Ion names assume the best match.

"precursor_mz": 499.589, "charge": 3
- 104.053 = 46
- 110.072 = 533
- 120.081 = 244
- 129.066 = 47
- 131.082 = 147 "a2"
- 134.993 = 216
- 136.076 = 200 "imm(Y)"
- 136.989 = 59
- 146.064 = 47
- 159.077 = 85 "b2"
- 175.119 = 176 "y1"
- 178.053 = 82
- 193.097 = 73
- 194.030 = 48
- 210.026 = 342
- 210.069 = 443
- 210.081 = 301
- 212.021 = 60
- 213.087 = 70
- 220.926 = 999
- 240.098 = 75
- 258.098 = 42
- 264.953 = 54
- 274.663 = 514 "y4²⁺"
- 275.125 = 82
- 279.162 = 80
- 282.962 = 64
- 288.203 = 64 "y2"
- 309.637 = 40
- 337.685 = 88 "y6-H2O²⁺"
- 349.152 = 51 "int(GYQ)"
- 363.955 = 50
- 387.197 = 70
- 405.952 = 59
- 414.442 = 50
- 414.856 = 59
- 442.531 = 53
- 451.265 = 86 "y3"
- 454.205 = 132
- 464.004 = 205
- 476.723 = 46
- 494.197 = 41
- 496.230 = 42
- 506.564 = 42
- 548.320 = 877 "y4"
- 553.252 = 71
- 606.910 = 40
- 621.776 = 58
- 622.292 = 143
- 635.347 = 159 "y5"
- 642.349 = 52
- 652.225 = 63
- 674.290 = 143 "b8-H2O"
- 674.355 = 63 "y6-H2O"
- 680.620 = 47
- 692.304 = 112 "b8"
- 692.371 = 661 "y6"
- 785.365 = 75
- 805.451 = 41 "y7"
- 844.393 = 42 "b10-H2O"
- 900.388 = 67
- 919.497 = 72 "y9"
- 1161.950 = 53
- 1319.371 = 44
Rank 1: GTGYQAGGLGSPYLR
Reliability: very strong
Modified residues: none; Elemental formula: C66H101N19O21; Calculated mass: 1495.7419 Da; Share of listed intensity explained: 39%; Organism: Homo sapiens; Neutral mass: 1495.745 Da

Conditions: Sample source (organism): Homo sapiens. Sample details: strain: U2OS; material: cells; method: Q Exactive HF; fraction: F4. The peptides come from proteins digested with trypsin. The fragmentation method was HCD.